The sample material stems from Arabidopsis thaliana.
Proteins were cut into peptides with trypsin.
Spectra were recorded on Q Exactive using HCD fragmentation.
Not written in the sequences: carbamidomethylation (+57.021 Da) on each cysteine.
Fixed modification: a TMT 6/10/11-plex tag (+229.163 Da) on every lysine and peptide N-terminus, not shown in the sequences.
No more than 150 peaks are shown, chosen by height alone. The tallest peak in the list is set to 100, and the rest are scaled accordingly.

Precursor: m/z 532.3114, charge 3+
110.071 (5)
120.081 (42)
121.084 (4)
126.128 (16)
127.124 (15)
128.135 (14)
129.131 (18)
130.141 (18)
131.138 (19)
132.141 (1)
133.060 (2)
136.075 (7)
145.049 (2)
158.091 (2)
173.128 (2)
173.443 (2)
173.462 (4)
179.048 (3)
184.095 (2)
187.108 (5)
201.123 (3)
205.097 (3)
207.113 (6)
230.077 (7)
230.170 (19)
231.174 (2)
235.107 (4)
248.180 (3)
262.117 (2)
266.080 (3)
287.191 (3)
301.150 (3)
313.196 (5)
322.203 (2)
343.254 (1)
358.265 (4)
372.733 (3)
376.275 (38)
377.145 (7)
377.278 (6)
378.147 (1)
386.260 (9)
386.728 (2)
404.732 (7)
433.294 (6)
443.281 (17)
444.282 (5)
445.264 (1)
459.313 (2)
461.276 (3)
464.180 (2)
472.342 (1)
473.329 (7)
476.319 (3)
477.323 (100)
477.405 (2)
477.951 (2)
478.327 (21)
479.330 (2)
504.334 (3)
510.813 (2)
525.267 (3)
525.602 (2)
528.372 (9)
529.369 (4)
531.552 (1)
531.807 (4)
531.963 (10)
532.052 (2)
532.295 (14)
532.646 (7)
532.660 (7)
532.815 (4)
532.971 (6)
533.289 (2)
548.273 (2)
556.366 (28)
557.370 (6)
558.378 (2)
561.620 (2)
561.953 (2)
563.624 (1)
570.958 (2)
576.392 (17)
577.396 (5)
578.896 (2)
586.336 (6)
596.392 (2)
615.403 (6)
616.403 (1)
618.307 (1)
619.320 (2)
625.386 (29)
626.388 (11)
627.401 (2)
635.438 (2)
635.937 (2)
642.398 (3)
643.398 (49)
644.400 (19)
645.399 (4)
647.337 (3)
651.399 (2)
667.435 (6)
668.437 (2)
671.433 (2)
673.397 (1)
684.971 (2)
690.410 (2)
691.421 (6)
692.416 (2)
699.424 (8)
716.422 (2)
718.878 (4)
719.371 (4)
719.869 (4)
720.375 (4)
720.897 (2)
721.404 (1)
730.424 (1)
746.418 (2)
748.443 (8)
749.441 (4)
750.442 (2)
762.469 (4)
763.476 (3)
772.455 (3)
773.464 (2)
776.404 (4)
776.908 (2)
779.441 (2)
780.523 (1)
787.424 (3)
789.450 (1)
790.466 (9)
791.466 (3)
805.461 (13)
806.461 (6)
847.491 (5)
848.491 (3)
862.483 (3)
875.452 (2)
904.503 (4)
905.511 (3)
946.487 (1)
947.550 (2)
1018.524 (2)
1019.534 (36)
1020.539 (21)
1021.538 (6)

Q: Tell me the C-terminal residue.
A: Lysine, i.e. K.

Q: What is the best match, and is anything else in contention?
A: GVGLSFGGDVTK (firm)

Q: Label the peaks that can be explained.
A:
| m/z | ion |
|---|---|
| 120.081 | imm F |
| 121.084 | imm F M+1 |
| 126.128 | reporter |
| 127.124 | reporter |
| 128.135 | reporter |
| 129.131 | reporter |
| 130.141 | reporter |
| 131.138 | reporter |
| 132.141 | reporter M+1 |
| 173.128 | internal-LS-CO |
| 201.123 | internal-LS |
| 205.097 | internal-FG |
| 207.113 | internal-SF-CO |
| 230.077 | internal-GGD |
| 230.170 | whole tag |
| 231.174 | whole tag M+1 |
| 235.107 | internal-SF |
| 262.117 | internal-FGG |
| 287.191 | b1 |
| 358.265 | a2 |
| 376.275 | y1 |
| 377.145 | internal-FGGD |
| 377.278 | y1 M+1 |
| 378.147 | internal-FGGD M+1 |
| 386.260 | b2 |
| 443.281 | b3 |
| 444.282 | b3 M+1 |
| 459.313 | y2-H2O |
| 477.323 | y2 |
| 478.327 | y2 M+1 |
| 479.330 | y2 M+2 |
| 528.372 | a4 |
| 556.366 | b4 |
| 557.370 | b4 M+1 |
| 558.378 | y3-H2O |
| 576.392 | y3 |
| 577.396 | y3 M+1 |
| 615.403 | a5 |
| 616.403 | a5 M+1 |
| 625.386 | b5-H2O |
| 626.388 | b5-H2O M+1 |
| 643.398 | b5 |
| 644.400 | b5 M+1 |
| 645.399 | b5 M+2 |
| 691.421 | y4 |
| 730.424 | y5-H2O |
| 748.443 | y5 |
| 749.441 | y5 M+1 |
| 750.442 | y5 M+2 |
| 762.469 | a6 |
| 763.476 | a6 M+1 |
| 772.455 | b6-H2O |
| 773.464 | b6-H2O M+1 |
| 790.466 | b6 |
| 791.466 | b6 M+1 |
| 805.461 | y6 |
| 806.461 | y6 M+1 |
| 847.491 | b7 |
| 848.491 | b7 M+1 |
| 904.503 | b8 |
| 905.511 | b8 M+1 |
| 1019.534 | b9 |
| 1020.539 | b9 M+1 |
| 1021.538 | b9 M+2 |

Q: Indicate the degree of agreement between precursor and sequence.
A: The deviation from the calculated m/z of 532.3117 is -0.5 ppm.